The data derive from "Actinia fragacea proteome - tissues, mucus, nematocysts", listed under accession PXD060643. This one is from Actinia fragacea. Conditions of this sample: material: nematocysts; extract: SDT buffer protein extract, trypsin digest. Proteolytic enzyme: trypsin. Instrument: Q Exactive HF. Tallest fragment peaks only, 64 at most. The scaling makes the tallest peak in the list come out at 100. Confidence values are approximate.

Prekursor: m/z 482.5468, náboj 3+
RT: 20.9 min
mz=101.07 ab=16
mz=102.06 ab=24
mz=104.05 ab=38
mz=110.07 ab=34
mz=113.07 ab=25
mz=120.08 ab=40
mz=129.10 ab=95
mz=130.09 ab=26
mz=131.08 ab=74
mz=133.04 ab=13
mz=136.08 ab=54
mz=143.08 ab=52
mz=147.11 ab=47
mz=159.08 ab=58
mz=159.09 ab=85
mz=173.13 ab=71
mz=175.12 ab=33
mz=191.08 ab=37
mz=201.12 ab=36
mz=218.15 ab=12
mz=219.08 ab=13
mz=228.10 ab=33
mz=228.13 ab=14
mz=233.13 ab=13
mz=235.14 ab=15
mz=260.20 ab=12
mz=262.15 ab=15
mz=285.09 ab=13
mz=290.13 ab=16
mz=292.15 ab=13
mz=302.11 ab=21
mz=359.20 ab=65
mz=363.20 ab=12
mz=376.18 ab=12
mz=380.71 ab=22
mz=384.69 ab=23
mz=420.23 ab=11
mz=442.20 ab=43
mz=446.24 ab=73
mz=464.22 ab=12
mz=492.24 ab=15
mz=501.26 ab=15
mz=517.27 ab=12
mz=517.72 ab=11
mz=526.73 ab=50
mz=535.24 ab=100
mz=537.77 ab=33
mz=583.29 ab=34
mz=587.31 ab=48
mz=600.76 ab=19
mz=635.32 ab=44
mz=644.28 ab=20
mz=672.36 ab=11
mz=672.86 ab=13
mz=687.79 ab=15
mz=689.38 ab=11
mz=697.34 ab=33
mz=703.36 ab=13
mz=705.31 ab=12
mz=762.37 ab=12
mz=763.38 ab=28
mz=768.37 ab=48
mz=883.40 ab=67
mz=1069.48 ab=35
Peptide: ASSMWDANHSPSR
ID confidence: 99%
PTMs: none
Calculated mass: 1444.6154 Da
Error: +2.2 ppm
Cleavage: one end was not made by the enzyme
Peak labels: 104.05 [imm. M] | 110.07 [imm. H] | 131.08 [a2] | 159.08 [b2] | 159.09 [imm. W] | 175.12 [y1] | 191.08 [int. SM-CO] | 219.08 [int. SM] | 228.10 [b3-H2O] | 262.15 [y2] | 292.15 [y5(2+)] | 302.11 [int. WD] | 359.20 [y3] | 376.18 [y7-NH3(2+)] | 384.69 [y7(2+)] | 442.20 [y8(2+)] | 446.24 [y4] | 526.73 [y9-NH3(2+)] | 535.24 [y9(2+)] | 583.29 [y5] | 600.76 [y10(2+)] | 644.28 [y11(2+)] | 687.79 [y12(2+)] | 697.34 [y6] | 768.37 [y7] | 883.40 [y8] | 1069.48 [y9]